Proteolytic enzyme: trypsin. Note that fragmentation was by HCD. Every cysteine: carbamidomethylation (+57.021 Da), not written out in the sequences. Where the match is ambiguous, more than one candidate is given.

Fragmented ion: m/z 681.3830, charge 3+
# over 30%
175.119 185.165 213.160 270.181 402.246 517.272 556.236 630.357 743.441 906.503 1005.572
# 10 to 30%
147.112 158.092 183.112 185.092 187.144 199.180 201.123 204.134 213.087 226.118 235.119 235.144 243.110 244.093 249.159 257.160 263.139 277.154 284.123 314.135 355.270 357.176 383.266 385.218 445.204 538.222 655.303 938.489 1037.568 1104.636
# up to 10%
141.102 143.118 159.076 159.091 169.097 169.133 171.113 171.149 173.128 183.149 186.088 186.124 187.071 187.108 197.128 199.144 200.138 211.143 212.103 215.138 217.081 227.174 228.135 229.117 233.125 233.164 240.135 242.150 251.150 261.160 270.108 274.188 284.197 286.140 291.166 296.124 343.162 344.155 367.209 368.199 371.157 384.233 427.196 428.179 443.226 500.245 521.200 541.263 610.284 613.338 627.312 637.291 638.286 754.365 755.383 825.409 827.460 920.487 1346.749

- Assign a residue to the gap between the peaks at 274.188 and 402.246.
  The difference is 128.058, which corresponds to glutamine (Q), residue mass 128.059.

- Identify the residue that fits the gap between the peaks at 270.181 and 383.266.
  A residue mass of 113.084, that of leucine or isoleucine (L/I), matches the observed gap of 113.085.

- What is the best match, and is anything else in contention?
  VLGLPDTGGQVVYILDQVR
Estimated confidence: very high, 99%

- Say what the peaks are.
  int LG-28 = 143.118 | y1-17 = 158.092 | int TG = 159.076 | int LG = 171.113 | int VV-28 = 171.149 | y1 = 175.119 | int LP-28 = 183.149 | int PD-28 = 185.092 | a2 = 185.165 | int GQ = 186.088 | int VV = 199.144 | int IL-28 = 199.180 | int QV-28 = 200.138 | int LD-28 = 201.123 | int LP = 211.143 | int PD = 213.087 | b2 = 213.160 | int DT = 217.081 | int IL = 227.174 | int QV = 228.135 | int LD = 229.117 | int VY-28 = 235.144 | int GGQ = 243.110 | int DQ = 244.093 | int YI-28 = 249.159 | y2-17 = 257.160 | int VY = 263.139 | b3 = 270.181 | y2 = 274.188 | int YI = 277.154 | int LGL = 284.197 | int PDT-18 = 296.124 | int PDT = 314.135 | int DQV = 343.162 | int TGGQ = 344.155 | a4 = 355.270 | int LDQ = 357.176 | int PDTG = 371.157 | b4 = 383.266 | y3-18 = 384.233 | y3-17 = 385.218 | y3 = 402.246 | int PDTGG = 428.179 | y4-17 = 500.245 | y4 = 517.272 | int PDTGGQ = 556.236 | y5 = 630.357 | y6 = 743.441 | y7 = 906.503 | b10-18 = 920.487 | b10 = 938.489 | y8 = 1005.572 | b11 = 1037.568 | y9 = 1104.636 | y12 = 1346.749

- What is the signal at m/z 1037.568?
  Peak m/z 1037.568 -> b11: the first 11 residues (VLGLPDTGGQV), charge 1+.

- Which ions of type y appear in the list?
  y1, y2, y3, y4, y5, y6, y7, y8, y9 and y12.

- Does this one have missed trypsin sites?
  Count: 0.